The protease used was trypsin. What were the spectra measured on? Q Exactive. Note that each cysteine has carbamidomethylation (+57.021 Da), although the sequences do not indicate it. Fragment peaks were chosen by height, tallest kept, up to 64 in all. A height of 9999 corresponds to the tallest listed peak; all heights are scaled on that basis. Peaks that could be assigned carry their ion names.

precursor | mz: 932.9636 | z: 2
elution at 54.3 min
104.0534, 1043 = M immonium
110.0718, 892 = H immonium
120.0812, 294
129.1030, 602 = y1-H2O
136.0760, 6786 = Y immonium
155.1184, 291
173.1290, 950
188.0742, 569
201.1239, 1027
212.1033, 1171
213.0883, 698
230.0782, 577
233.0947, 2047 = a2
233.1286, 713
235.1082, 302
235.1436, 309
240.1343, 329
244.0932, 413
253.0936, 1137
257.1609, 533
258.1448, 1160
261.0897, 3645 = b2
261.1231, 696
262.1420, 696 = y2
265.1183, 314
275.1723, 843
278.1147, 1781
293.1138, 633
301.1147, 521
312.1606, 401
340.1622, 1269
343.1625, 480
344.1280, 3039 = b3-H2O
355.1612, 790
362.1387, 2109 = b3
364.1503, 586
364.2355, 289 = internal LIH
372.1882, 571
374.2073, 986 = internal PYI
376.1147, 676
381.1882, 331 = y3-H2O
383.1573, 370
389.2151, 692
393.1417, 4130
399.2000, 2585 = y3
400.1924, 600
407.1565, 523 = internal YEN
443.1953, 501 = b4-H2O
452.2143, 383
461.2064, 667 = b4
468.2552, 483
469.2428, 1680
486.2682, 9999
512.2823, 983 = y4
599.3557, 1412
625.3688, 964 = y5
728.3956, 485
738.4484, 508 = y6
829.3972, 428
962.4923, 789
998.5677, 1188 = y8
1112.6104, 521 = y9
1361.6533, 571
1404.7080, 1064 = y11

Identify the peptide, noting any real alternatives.
METVYENPYILIHDK
Probability correct: 99%
Could also be: none
Likely interfering peptide: YNDIGNEVSFEIPNQK, 2+, precursor 933.95. Ions: 275.1723: y2, 278.1147: b2, 389.2151: y3, 393.1417: b3, 486.2682: y4, 599.3557: y5, 728.3956: y6, 962.4923: y8